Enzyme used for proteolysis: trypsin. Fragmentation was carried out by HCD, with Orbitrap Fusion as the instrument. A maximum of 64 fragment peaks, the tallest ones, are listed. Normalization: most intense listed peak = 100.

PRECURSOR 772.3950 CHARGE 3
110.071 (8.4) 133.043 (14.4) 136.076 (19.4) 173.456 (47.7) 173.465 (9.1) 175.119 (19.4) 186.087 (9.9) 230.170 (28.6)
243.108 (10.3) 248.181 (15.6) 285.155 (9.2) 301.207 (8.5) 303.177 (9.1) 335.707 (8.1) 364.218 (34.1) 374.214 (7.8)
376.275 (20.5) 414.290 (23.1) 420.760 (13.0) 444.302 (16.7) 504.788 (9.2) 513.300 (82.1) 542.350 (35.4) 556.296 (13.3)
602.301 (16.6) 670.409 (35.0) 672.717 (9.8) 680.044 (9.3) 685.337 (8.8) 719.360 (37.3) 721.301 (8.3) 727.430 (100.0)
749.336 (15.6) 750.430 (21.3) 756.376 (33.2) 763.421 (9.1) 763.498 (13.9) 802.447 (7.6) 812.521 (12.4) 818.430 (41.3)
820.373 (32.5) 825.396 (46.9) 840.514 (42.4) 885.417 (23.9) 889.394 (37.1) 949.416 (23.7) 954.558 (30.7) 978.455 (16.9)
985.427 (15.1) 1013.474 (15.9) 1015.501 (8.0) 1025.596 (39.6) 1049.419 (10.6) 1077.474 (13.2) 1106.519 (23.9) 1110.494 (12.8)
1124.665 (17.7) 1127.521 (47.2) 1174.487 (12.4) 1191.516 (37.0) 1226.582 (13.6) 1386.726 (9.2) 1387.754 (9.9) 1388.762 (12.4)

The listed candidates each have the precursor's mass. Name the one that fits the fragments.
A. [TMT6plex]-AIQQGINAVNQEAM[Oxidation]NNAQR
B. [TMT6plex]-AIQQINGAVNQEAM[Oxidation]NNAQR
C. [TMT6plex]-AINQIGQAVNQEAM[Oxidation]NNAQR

[TMT6plex]-AIQQGINAVNQEAM[Oxidation]NNAQR, candidate A.

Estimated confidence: 99%
Fragment assignments: b5 (727.430), y10-CH4SO (1127.521), b6 (840.514), b8 (1025.596), y10 (1191.516), b3 (542.350), b4 (670.409), y7-CH4SO (756.376), y7 (820.373), b7 (954.558), intact tag (230.170), y8-CH4SO (885.417), y8 (949.416), b2 (414.290), y1 (175.119), b9 (1124.665), y5 (602.301), y9-CH4SO (1013.474), y6 (749.336), y11-CH4SO (1226.582), y9 (1077.474), a6 (812.521), y10-NH3 (1174.487), internal GIN (285.155), y2 (303.177), y6-CH4SO (685.337), b1 (301.207), y3 (374.214)